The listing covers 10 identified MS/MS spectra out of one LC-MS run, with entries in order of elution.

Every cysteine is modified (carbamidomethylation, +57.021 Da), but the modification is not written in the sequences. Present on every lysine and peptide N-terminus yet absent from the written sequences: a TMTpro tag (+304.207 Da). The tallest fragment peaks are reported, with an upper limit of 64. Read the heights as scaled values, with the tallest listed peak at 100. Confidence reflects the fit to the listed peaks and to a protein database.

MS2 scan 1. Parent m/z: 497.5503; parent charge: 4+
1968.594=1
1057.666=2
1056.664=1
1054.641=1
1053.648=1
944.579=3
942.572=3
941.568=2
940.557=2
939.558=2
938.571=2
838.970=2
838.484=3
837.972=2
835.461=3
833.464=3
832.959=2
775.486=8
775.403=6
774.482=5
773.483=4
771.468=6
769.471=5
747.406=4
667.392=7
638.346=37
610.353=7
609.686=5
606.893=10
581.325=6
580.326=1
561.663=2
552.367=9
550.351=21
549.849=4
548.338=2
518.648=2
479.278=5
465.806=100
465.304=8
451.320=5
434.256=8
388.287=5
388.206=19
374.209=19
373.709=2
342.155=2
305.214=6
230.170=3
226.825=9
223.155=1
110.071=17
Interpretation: EFGHIKDTK (confidence 99%)
Calculated monoisotopic mass: 1986.1720 Da
Mass error: +0.0 ppm
Fragment assignments:
mz,ion
110.07,H immonium
305.21,intact tag
342.16,internal FGH
388.21,b4 2+
434.26,b1
451.32,y1
479.28,b7 3+
518.65,y8 3+
548.34,internal KD
550.35,y4 2+
552.37,y2
581.33,b2
606.89,y5 2+
610.35,a3
638.35,b3
667.39,y3
747.41,a4
775.40,b4

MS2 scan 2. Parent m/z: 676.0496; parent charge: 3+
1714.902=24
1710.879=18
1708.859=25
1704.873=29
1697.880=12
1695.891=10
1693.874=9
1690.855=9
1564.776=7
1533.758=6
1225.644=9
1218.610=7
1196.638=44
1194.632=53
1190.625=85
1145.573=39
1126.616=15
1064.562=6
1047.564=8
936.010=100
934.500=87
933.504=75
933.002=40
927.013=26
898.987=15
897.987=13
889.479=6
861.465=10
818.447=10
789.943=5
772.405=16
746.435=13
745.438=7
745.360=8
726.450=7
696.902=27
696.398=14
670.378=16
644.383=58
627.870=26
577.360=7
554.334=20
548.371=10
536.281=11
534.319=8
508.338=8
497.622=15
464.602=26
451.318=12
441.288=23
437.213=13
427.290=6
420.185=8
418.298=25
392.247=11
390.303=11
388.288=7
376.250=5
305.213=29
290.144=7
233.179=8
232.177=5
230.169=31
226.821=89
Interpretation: SGKPEFHVVFDR (confidence 90%)
Calculated monoisotopic mass: 2025.1293 Da
Mass error: -1.1 ppm
Fragment assignments:
mz,ion
290.14,y2
305.21,intact tag
392.25,b1
420.19,y3-NH3
437.21,y3
441.29,b3 2+
536.28,y4
554.33,b5 2+
627.87,b6 2+
670.38,precursor-NH3 3+
696.40,b7 2+
772.41,y6
1145.57,y9

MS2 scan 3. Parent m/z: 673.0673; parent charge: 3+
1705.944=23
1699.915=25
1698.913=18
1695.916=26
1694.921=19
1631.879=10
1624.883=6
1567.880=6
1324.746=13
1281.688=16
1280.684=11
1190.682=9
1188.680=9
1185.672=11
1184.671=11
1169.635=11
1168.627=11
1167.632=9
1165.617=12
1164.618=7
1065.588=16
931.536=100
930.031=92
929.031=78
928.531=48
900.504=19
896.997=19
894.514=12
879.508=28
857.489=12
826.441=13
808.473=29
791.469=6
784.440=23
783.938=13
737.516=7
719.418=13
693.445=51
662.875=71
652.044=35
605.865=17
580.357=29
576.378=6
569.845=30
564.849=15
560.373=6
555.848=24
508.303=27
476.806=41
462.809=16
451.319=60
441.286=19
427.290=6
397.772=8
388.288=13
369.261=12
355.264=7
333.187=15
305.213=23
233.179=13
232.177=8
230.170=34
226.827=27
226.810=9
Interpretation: KGSAWADLEK (confidence 99%)
Calculated monoisotopic mass: 2016.1826 Da
Mass error: -1.2 ppm
Fragment assignments:
mz,ion
305.21,intact tag
369.26,b1 2+
397.77,b2 2+
441.29,b3 2+
451.32,y1
476.81,b4 2+
569.85,b5 2+
580.36,y2
662.88,b7 2+
693.45,y3
719.42,b8 2+
737.52,b1
783.94,b9 2+
784.44,b9 2+ isotope
808.47,y4
879.51,y5
1065.59,y6
1280.68,y9
1281.69,y9 isotope
1324.75,b7

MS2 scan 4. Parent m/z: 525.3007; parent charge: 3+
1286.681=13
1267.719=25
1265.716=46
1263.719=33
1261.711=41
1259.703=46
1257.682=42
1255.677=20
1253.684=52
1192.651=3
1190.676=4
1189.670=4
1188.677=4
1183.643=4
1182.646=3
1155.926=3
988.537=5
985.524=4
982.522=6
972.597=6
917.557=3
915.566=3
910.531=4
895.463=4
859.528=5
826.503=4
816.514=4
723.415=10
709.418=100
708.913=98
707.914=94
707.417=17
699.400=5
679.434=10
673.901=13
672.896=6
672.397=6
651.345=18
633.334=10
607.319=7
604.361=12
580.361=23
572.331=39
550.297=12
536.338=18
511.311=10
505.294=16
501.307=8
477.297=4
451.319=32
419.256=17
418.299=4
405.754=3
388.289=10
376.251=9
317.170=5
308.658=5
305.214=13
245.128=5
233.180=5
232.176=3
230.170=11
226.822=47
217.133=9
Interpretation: NMTPFVEK (confidence 90%)
Calculated monoisotopic mass: 1572.8831 Da
Mass error: -1.8 ppm
Fragment assignments:
mz,ion
305.21,intact tag
419.26,b1
451.32,y1
550.30,b2
580.36,y2
633.33,b3-H2O
651.35,b3
679.43,y3
826.50,y4
895.46,b5

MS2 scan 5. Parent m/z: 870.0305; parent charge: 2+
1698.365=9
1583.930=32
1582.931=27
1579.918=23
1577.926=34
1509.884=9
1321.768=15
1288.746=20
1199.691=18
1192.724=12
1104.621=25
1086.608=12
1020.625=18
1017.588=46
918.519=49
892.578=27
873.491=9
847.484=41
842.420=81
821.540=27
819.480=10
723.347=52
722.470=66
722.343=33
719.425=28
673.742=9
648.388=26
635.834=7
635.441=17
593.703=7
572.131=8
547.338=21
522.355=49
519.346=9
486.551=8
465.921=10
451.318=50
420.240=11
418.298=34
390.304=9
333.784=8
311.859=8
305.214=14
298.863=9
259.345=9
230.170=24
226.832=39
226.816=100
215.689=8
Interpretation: LETAQAVSLAK (confidence 99%)
Calculated monoisotopic mass: 1738.0486 Da
Mass error: -1.2 ppm
Fragment assignments:
mz,ion
305.21,intact tag
390.30,a1
418.30,b1
451.32,y1
519.35,a2
522.36,y2
547.34,b2
635.44,y3
648.39,b3
719.43,b4
722.47,y4
821.54,y5
847.48,b5
892.58,y6
918.52,b6
1017.59,b7
1086.61,b8-H2O
1104.62,b8
1192.72,y9
1199.69,b9-H2O
1288.75,b10
1321.77,y10

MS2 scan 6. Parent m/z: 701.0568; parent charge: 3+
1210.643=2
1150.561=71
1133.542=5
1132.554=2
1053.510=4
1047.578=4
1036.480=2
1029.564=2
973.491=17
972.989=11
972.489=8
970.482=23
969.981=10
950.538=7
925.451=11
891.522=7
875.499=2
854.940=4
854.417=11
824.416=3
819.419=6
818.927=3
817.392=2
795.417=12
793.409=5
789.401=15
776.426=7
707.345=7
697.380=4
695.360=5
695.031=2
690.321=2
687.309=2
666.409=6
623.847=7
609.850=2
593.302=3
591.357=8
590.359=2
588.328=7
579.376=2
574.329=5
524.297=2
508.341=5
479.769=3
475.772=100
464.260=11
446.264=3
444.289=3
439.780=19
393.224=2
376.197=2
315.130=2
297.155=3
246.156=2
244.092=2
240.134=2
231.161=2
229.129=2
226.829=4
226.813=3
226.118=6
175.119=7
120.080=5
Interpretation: VWEGVTAYPQSAGK (confidence 90%)
Calculated monoisotopic mass: 2100.1501 Da
Mass error: -0.7 ppm
Fragment assignments:
mz,ion
446.26,y6 2+
508.34,y2
579.38,y3
590.36,b2
666.41,y4
776.43,b4
875.50,b5
891.52,y6
1029.56,b7-H2O
1047.58,b7
1210.64,b8
Another precursor seems to contribute: RFLNDPQAFNEAFAR/3 at m/z 700.70, with y1 175.12, y2 246.16, y3 393.22, y4 464.26, y5 593.30, y6 707.35, y7 854.42, y8 925.45, b5 950.54, y9 1053.51, y10 1150.56

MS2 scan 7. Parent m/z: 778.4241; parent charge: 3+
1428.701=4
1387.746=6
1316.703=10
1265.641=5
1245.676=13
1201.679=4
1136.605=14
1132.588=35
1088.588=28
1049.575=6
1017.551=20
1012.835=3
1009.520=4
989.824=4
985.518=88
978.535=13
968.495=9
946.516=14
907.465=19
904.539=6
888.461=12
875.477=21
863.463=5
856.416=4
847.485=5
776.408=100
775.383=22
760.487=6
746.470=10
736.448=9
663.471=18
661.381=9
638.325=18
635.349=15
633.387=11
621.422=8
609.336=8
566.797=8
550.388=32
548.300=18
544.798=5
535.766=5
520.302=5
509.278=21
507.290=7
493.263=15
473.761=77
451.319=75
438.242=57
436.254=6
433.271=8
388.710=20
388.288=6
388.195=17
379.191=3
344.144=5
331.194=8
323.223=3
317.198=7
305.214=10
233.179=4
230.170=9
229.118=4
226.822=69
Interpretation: QDIDVAAAIFPIHSNYVR (confidence 99%)
Calculated monoisotopic mass: 2332.2500 Da
Mass error: +0.2 ppm
Fragment assignments:
mz,ion
229.12,internal DI
305.21,intact tag
344.14,internal DID
379.19,y6-H2O 2+
388.20,y6 2+
433.27,b1
493.26,y8 2+
520.30,a2
548.30,b2
566.80,y9 2+
633.39,a3
638.33,y5
661.38,b3
775.38,y6
776.41,b4
847.49,a5
875.48,b5
888.46,y7
946.52,b6
968.50,y8-NH3
985.52,y8
1017.55,b7
1088.59,b8
1132.59,y9
1201.68,b9
1245.68,y10
1316.70,y11
1387.75,y12
Another precursor seems to contribute: MAQSGQYESAANALFSLSR/3 at m/z 779.06, with b2 507.29, y5 609.34, b3 635.35, b6 907.47, y9 978.54, y10 1049.58, y11 1136.61, y12 1265.64, y13 1428.70

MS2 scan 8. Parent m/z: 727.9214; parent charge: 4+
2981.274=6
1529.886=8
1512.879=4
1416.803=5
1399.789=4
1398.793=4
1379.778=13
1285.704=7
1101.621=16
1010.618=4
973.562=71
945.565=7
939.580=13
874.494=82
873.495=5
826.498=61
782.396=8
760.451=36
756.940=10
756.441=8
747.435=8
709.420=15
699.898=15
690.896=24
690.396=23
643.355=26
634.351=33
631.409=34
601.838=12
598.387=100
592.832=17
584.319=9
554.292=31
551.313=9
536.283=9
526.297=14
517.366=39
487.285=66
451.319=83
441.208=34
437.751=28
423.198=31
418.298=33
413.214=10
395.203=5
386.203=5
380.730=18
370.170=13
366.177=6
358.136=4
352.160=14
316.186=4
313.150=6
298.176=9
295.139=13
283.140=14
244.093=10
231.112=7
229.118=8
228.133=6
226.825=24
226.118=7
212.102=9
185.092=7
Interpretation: LVNENVQTTLIPAGGSAIVEFK (confidence 99%)
Calculated monoisotopic mass: 2907.6567 Da
Mass error: -0.1 ppm
Fragment assignments:
mz,ion
226.12,internal PAG
228.13,internal VQ
229.12,internal VE
244.09,internal NE
283.14,internal PAGG
298.18,internal TTL-H2O
316.19,internal TTL
358.14,internal NEN
370.17,internal PAGGS
418.30,b1
441.21,internal PAGGSA
451.32,y1
517.37,b2
598.39,y2
631.41,b3
690.40,y11 2+
690.90,y11 2+ isotope
709.42,y3-H2O
760.45,b4
826.50,y4
874.49,b5
939.58,y5
945.57,a6
973.56,b6
1010.62,y6
1101.62,b7
1285.70,b9-H2O
1379.78,y11
1398.79,b10-H2O
1399.79,b10-H2O isotope
1416.80,b10
1529.89,b11

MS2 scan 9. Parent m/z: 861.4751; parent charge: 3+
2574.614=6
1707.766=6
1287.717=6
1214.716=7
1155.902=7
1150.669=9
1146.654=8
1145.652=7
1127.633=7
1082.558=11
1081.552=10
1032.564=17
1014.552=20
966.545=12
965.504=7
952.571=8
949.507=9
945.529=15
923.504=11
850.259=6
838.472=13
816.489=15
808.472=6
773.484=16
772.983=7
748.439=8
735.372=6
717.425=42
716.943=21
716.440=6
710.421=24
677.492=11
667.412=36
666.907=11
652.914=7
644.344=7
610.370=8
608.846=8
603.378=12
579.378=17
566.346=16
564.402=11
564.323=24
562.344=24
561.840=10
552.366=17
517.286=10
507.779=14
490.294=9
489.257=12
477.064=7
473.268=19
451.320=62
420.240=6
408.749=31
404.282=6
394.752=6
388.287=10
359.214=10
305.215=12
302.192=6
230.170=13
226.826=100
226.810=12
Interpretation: ANINVESLAATLDQQMQK (confidence 99%)
Calculated monoisotopic mass: 2581.4031 Da
Mass error: +0.2 ppm
Fragment assignments:
mz,ion
305.22,intact tag
451.32,y1
473.27,b2-NH3
490.29,b2
562.34,y2-NH3
579.38,y2
603.38,b3
710.42,y3
717.43,b4
816.49,b5
838.47,y4
945.53,b6
949.51,y5-NH3
966.55,y5
1014.55,b7-H2O
1032.56,b7
1081.55,y6
1082.56,y6 isotope
1127.63,b8-H2O
1145.65,b8
1146.65,b8 isotope
1287.72,b10

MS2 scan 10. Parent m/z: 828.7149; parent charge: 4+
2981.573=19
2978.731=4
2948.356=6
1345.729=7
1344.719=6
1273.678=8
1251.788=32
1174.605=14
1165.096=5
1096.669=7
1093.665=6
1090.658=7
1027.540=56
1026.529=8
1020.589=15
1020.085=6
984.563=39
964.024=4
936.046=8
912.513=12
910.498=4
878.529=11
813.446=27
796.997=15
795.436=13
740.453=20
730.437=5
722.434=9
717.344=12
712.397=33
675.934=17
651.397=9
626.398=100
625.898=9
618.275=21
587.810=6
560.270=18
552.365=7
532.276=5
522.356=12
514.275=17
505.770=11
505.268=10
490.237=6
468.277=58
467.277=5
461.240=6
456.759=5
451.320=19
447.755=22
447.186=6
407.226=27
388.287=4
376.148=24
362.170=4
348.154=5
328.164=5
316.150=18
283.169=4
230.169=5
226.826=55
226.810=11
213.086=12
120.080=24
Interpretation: YPFTVDFVAPDYIEVPKAEAK (confidence 99%)
Calculated monoisotopic mass: 3310.8311 Da
Mass error: -0.2 ppm
Fragment assignments:
mz,ion
120.08,F immonium
213.09,internal PD
316.15,internal TVD
362.17,internal VDF
376.15,internal PDY
447.19,internal APDY
451.32,y1
461.24,internal VDFV
468.28,b1
505.27,internal YIEV
522.36,y2
560.27,internal PFTVD
618.28,internal PDYIE
626.40,y6 2+
651.40,y3
675.93,y7 2+
712.40,b3
717.34,internal PDYIEV
722.43,y4
730.44,internal PKAE
740.45,y8 2+
795.44,b4-H2O
797.00,y9 2+
813.45,b4
878.53,y10 2+
912.51,b5
936.05,y11 2+
984.56,y12 2+
1020.09,y13 2+
1027.54,b6
1174.61,b7
1251.79,y6
1273.68,b8
1344.72,b9
1345.73,b9 isotope

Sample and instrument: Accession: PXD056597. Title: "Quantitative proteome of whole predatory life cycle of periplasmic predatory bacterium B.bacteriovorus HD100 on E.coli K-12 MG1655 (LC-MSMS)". Species: Bdellovibrio bacteriovorus HD100. Conditions of this sample: strain: HD100 and K-12 MG1655; material: cell pellet; genotype: wild type; medium: Ca/HEPES buffer. Protease: trypsin. Acquisition instrument: Orbitrap Fusion Lumos.